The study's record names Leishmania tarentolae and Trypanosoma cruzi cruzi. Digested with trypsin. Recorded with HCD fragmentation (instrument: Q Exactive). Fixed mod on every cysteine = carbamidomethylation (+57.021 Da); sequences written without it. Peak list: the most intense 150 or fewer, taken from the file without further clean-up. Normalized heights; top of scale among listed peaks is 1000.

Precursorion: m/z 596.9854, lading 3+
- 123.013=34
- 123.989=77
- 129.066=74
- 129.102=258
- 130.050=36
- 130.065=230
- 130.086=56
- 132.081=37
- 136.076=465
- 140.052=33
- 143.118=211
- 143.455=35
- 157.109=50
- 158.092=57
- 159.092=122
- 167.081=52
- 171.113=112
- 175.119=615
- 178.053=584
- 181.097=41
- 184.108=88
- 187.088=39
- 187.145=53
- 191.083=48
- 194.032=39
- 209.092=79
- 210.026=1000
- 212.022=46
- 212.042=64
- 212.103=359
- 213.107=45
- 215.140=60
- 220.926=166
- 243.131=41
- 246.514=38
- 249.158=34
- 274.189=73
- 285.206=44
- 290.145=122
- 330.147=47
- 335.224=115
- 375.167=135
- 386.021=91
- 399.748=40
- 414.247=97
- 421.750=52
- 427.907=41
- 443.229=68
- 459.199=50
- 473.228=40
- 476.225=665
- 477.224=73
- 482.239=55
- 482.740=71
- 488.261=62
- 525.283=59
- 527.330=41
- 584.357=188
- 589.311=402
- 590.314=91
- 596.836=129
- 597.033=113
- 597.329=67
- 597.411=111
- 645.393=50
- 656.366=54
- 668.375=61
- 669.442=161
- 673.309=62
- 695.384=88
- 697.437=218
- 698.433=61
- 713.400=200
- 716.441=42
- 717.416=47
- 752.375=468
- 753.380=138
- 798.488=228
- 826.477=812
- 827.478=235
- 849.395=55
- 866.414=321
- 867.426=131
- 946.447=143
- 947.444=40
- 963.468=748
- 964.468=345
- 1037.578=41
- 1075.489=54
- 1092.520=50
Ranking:
  RKELGLEPNYLWDR (99%)
Formula: C81H125N23O23
Theoretical neutral mass: 1787.9319 Da
Matched intensity: 62%
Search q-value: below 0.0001
From protein: Uncharacterized protein (LtaPh_2117000, A0A640KFB9)
Organism: Leishmania tarentolae
Neutral mass: 1787.934 Da
Residues whose order the peaks leave open: R1-K2
Marked peaks: 136.08: Y immonium | 143.12: int LG-CO | 157.11: y1-H2O | 158.09: y1-NH3 | 159.09: W immonium | 171.11: int LG | 175.12: y1 | 184.11: int PN-CO | 212.10: int PN | 213.11: int PN 13C | 285.21: b2 | 290.15: y2 | 375.17: int PNY | 414.25: b3 | 459.20: y3-NH3 | 473.23: y7-H2O(2+) | 476.23: y3 | 477.22: y3 13C | 482.24: y7(2+) | 527.33: b4 | 584.36: b5 | 589.31: y4 | 590.31: y4 13C | 669.44: a6 | 697.44: b6 | 698.43: b6 13C | 752.38: y5 | 753.38: y5 13C | 798.49: a7 | 826.48: b7 | 827.48: b7 13C | 849.40: y6-NH3 | 866.41: y6 | 946.45: y7-NH3 | 947.44: y7-NH3 13C | 963.47: y7 | 964.47: y7 13C | 1037.58: b9 | 1075.49: y8-NH3 | 1092.52: y8